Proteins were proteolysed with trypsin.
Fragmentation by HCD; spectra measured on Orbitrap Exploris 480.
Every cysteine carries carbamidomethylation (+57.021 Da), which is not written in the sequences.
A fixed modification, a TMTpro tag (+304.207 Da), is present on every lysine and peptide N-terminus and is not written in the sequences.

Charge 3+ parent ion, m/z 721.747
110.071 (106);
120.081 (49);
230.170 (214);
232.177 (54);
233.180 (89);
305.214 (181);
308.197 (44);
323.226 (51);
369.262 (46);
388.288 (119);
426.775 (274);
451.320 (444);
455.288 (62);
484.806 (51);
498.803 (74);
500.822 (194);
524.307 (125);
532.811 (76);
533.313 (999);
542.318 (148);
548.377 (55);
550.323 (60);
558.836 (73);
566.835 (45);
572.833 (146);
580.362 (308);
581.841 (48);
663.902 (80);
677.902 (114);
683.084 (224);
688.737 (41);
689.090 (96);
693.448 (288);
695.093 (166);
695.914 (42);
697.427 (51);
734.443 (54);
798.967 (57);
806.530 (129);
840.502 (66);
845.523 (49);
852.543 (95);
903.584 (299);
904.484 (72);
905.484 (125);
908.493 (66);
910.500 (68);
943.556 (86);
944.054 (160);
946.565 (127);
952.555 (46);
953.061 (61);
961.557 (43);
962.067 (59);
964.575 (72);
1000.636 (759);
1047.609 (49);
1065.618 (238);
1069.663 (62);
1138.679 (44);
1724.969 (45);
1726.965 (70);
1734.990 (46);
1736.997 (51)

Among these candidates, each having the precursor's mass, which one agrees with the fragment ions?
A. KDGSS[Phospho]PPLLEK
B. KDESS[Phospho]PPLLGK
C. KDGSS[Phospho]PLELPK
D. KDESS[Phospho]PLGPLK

Answer: A, KDGSS[Phospho]PPLLEK. Matched b and y ions per candidate: 12 for A, 4 for B, 10 for C and 4 for D.

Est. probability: 0.99
Ion assignments:
mz,ion
451.320,y1
580.362,y2
693.448,y3
806.530,y4
903.584,y5
1000.636,y6
500.822,y6++
369.262,b1++
852.543,b2
426.775,b2++
455.288,b3++
498.803,b4++
1069.663,y7-H3PO4
1065.618,b5-H3PO4
533.313,b5-H3PO4++
581.841,b6-H3PO4++
689.090,precursor-H3PO4+++
308.197,PPL internal
550.323,PPLLE internal
305.214,whole tag